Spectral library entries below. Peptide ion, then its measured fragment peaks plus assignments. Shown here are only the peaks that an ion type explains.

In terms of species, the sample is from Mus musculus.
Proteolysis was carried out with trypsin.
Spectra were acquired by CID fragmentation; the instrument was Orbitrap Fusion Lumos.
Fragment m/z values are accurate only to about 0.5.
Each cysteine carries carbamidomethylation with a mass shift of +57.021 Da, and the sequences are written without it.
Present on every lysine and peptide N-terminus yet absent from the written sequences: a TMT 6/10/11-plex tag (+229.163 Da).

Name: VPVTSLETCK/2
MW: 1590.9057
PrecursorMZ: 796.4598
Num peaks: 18
301.2 109 a1
329.2 240 b1
376.3 44 y1
518.3 70 y2-H2O
525.4 27 b3
536.3 45 y2
626.3 26 b4
632.5 74 y9^2
637.3 121 y3
713.4 26 b5
766.4 83 y4
787.6 75 parent-H2O^2
826.5 29 b6
955.6 60 b7
966.5 80 y6
1067.5 116 y7
1263.7 999 y9
1264.7 231 y9 M+1
Match confidence: 99%